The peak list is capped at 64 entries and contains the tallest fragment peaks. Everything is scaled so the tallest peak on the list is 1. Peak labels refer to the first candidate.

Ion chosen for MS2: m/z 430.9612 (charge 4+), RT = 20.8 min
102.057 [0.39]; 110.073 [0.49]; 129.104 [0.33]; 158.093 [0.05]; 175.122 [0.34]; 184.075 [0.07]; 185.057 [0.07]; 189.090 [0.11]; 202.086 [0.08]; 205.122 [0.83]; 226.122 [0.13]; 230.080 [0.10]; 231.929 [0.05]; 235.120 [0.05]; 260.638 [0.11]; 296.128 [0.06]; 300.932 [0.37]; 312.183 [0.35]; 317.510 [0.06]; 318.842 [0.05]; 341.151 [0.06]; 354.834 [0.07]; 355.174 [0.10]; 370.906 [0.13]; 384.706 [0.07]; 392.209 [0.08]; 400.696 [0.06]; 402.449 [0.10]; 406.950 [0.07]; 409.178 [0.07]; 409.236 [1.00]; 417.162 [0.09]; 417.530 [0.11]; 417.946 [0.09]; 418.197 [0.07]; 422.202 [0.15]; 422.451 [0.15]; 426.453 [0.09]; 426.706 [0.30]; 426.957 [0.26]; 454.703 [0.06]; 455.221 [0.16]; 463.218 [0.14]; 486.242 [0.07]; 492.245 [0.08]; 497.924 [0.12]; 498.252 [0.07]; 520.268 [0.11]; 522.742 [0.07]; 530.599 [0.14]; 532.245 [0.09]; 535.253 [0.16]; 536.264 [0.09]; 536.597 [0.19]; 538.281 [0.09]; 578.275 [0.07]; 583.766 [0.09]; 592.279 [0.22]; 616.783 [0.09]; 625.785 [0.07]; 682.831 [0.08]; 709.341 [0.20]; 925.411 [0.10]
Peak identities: 102.057 = Imm-E, 110.073 = Imm-H, 158.093 = y1-NH3, 175.122 = y1, 189.090 = ST internal, 202.086 = a2, 205.122 = y3^2, 230.080 = b2, 235.120 = PH internal, 260.638 = y4-H2O^2, 312.183 = y2, 341.151 = b3-NH3, 354.834 = y9^3, 355.174 = y6^2, 392.209 = y3-NH3, 402.449 = y14^4, 409.236 = y3, 417.530 = y11^3, 426.453 = parent-H2O^4, 426.706 = parent-NH3^4, 426.957 = parent-NH3^4 13C, 454.703 = y8-NH3^2, 455.221 = y12^3, 463.218 = y8^2, 497.924 = y13^3, 520.268 = y4-H2O, 522.742 = y9-H2O^2, 535.253 = b10^2, 536.264 = y14^3, 538.281 = y4, 583.766 = b11-NH3^2, 592.279 = b11^2, 616.783 = y11-H2O^2, 625.785 = y11^2, 709.341 = y6, 925.411 = y8
Likeliest peptide: NDKLSTHSEGNEPHR 99%
Molecular formula: C69H109N25O27
Theoretical neutral mass: 1719.7925 Da
Mass error: +13.5 ppm
Share of listed intensity explained: 70%
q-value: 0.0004
Protein match: RNA-binding protein KhpB (jag, A0AAW9K8E4)
Protein positions: 220-234
Species: Carnobacterium maltaromaticum
Precursor neutral mass: 1719.816 Da

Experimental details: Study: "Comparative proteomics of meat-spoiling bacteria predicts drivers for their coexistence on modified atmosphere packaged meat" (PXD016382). Conditions of this sample: material: bacterial cells; medium: meat simulation medium; time: exponential growth phase. Digest: trypsin. Instrument = Q Exactive HF-X; fragmentation = HCD.